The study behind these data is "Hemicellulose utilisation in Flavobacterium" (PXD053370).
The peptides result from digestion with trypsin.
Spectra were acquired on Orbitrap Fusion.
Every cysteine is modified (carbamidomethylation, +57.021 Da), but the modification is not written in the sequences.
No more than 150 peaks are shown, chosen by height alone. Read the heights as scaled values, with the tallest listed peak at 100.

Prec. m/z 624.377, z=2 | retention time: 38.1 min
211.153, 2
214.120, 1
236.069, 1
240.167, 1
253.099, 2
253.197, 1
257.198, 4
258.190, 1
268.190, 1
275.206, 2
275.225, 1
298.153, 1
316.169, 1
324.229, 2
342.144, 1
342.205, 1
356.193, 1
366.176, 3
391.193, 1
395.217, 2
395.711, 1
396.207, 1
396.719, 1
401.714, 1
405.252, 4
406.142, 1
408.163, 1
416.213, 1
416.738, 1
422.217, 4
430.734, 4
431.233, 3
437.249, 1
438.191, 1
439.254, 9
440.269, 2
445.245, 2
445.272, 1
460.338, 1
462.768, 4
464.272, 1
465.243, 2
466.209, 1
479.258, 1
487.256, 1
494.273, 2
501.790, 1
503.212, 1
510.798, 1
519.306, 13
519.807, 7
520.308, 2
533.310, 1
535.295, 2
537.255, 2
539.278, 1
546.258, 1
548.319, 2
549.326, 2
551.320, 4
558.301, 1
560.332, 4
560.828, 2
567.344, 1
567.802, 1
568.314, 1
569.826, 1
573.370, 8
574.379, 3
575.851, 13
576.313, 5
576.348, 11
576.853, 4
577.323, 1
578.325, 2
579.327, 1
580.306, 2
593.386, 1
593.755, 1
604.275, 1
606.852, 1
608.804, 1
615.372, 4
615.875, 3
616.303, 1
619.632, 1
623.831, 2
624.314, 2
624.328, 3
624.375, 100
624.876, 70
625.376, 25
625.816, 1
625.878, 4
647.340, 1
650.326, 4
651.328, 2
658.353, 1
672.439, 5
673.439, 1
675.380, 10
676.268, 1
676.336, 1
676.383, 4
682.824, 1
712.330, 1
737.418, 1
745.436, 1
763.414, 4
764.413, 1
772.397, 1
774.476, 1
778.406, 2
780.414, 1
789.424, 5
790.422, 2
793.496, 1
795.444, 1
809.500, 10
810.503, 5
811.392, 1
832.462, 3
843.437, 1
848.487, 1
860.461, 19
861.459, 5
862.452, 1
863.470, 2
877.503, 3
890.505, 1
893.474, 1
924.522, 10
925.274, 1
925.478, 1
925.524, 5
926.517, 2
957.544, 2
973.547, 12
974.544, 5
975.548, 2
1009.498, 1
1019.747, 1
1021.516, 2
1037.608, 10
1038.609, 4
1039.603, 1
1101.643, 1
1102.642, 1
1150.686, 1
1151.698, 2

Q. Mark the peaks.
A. 624.38: p++ | 624.88: p++ 13C | 625.38: p++ 13C2 | 860.46: b8 | 519.31: y9++ | 575.85: y10++ | 973.55: b9 | 576.35: y10++ 13C | 924.52: y8 | 1037.61: y9 | 675.38: b6 | 809.50: y7 | 439.25: b4 | 573.37: y5 | 519.81: y9++ 13C | 810.50: y7 13C | 974.54: b9 13C | 789.42: b7 | 861.46: b8 13C | 672.44: y6 | 576.31: b5 | 925.52: y8 13C | 551.32: b10++ | 257.20: y2-H2O | 430.73: b8++ | 1038.61: y9 13C | 676.38: b6 13C | 405.25: y7++ | 422.22: b8-NH3++ | 462.77: y8++ | 576.85: y10++ 13C2 | 625.88: p++ 13C3 | 615.37: p-H2O++ | 366.18: int(LDH) | 431.23: b8++ 13C | 832.46: a8 | 615.88: p-H2O++ 13C | 395.22: b7++ | 520.31: y9++ 13C2 | 324.23: b3 | 975.55: b9 13C2 | 548.32: a5 | 790.42: b7 13C | 1151.70: y10 13C | 275.21: y2 | 465.24: int(LDHV) | 479.26: int(LLDH) | 214.12: int(VN) | 1150.69: y10 | 567.34: y10-NH3++ | 1102.64: b10 13C | 510.80: y9-NH3++ | 843.44: b8-NH3 | 772.40: b7-NH3 | 1101.64: b10 | 673.44: y6 13C | 558.30: b5-H2O

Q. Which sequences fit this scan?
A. PLLDHVNAIKK - almost certain